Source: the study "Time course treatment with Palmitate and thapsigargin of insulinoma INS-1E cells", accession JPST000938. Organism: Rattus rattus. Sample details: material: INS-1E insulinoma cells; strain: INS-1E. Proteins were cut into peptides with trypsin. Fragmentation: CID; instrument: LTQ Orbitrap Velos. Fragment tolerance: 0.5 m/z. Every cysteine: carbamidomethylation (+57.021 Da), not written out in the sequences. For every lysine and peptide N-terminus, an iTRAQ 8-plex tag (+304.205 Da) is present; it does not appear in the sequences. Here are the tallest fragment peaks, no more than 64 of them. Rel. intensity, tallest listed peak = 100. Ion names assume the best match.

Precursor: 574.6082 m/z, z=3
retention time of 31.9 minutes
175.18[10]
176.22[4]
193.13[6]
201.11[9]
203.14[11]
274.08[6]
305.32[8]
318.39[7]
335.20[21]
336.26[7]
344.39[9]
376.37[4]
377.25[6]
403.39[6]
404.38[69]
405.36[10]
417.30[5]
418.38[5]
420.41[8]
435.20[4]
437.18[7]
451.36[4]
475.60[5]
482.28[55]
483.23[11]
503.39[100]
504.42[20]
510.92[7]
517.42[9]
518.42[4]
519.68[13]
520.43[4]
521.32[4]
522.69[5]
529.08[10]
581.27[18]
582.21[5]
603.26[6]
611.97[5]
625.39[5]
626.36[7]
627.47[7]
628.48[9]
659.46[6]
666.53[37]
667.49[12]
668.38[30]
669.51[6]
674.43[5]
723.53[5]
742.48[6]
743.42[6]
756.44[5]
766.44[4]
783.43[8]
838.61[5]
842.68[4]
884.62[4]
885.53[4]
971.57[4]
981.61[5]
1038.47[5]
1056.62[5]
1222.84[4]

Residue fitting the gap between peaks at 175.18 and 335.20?
The gap comes to 160.02. The residue that fits is cysteine (C) with carbamidomethylation, residue mass 160.03.

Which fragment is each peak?
503.39  b2
404.38  b1
482.28  y3
666.53  b3
668.38  y5
335.20  y2
504.42  b2+i
581.27  y4
667.49  b3+i
483.23  y3+i
405.36  b1+i
529.08  y9^2
175.18  y1
783.43  y6
669.51  y5+i
838.61  b5
723.53  b4
1056.62  y9
1038.47  y9-18
611.97  b9-18^2
582.21  y4+i
376.37  a1

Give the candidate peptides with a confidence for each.
  VVYGDTDSVM[+15.9949]CR | secure, 99%

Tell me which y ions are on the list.
y1, y2, y3, y4, y5, y6 and y9.

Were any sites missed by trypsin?
None.